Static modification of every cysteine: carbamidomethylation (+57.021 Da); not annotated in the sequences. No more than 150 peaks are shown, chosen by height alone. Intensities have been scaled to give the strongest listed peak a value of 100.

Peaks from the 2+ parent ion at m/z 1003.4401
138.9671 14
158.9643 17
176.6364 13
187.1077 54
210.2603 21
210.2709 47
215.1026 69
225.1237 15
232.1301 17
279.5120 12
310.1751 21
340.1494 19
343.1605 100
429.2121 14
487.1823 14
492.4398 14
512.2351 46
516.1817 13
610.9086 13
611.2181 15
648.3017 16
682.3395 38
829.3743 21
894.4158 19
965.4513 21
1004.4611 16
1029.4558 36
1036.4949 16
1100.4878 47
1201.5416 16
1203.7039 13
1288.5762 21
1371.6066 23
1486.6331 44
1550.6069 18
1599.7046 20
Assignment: DVQLDM(ox)STAAEM(ox)GISDYK
Reliability: 99%
Elemental formula: C82H132N20O34S2 | Calculated mass: 2004.8656 Da | Backbone bonds with an ion: 10 of 17 | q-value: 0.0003 | Protein match: HSP20-like chaperone (NVIE_017290, A0A060HLA3) | Observed mass: 2004.866 Da | Residues whose order the peaks leave open: D1-V2, L4-M6, A10-E11, G13-I14, S15-D16, Y17-K18
Annotated peaks: 187.1077 = a2, 215.1026 = b2, 310.1751 = y2, 343.1605 = b3, 512.2351 = y4, 682.3395 = y6, 829.3743 = y7, 894.4158 = y8-CH4SO, 965.4513 = y9-CH4SO, 1029.4558 = y9, 1036.4949 = y10-CH4SO, 1100.4878 = y10, 1201.5416 = y11, 1288.5762 = y12, 1371.6066 = y13-CH4SO, 1486.6331 = y14-CH4SO

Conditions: Sampled organism(s): Nitrososphaera viennensis EN76. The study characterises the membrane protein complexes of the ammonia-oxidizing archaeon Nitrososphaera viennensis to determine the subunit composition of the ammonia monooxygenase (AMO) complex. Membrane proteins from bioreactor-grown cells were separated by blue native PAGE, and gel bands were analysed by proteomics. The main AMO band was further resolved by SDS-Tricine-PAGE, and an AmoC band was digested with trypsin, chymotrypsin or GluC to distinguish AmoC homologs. Conditions of this sample: strain: EN76; material: membrane fraction; medium: freshwater medium with ammonium chloride and pyruvate; setting: continuous bioreactor culture; extract: n-dodecyl-beta-D-maltoside solubilised membrane proteins, gel bands. Proteolysis was carried out with trypsin. The mass spectrometer was Q Exactive HF. Where isotope peaks gave a fragment's charge, it was converted to its singly charged m/z.